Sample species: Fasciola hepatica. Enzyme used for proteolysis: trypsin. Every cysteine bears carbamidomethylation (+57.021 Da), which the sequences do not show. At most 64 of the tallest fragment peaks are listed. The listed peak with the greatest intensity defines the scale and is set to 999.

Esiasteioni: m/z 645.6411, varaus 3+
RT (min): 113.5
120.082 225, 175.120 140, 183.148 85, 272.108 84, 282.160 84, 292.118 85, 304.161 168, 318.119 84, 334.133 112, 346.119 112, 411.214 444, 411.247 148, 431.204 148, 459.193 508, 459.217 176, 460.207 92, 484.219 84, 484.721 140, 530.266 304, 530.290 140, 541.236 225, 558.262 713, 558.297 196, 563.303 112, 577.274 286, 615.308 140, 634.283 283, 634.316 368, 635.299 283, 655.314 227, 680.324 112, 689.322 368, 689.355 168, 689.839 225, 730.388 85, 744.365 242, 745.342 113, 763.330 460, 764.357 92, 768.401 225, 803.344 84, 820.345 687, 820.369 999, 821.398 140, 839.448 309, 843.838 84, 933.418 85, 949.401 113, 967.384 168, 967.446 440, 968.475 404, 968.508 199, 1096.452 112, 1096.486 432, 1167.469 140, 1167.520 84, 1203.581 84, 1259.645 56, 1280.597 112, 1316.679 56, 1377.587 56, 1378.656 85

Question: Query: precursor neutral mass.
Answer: From (m/z − 1.00728) × 3 we get 1933.901 Da.

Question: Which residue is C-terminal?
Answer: Arginine, written R.

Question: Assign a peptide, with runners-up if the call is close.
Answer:
  ACNLVPLAEFGEGCIER	very strong

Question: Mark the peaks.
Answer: 175.120 is y1, 304.161 is y2, 577.274 is y4, 763.330 is y6, 820.369 is y7, 967.446 is y8, 484.219 is y8^2+, 1096.486 is y9, 1167.520 is y10, 1280.597 is y11, 689.322 is y12^2+, 346.119 is b3, 459.193 is b4, 558.262 is b5, 655.314 is b6, 768.401 is b7, 839.448 is b8, 968.475 is b9, 745.342 is y6-18, 803.344 is y7-17, 680.324 is y12-18^2+, 541.236 is b5-17, 318.119 is a3, 431.204 is a4, 120.082 is F immonium